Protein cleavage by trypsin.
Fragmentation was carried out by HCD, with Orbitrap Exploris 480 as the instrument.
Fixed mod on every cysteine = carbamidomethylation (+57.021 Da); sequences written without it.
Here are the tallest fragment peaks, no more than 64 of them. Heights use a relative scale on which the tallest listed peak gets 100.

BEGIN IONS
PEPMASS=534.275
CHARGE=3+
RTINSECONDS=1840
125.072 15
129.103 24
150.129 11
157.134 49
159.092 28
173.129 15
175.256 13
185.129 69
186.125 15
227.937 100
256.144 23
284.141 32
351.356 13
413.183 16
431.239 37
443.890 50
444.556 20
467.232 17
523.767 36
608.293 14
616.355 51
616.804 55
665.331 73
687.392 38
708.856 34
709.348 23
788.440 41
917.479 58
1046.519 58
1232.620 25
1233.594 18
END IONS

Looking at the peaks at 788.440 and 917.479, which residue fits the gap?
Observed 129.039, residue mass 129.043, matched to glutamate (E).

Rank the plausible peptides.
LASPWEETAGKQAGR, high, 99%

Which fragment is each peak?
  157.134 a2
  159.092 imm. W
  185.129 b2
  186.125 internal GK
  256.144 internal PW-CO
  284.141 internal PW
  413.183 internal PWE
  431.239 y4
  443.890 y12^3
  523.767 y10^2
  608.293 y11-NH3^2
  616.355 y6
  616.804 y11^2
  665.331 y12^2
  687.392 y7
  708.856 y13^2
  788.440 y8
  917.479 y9
  1046.519 y10
  1232.620 y11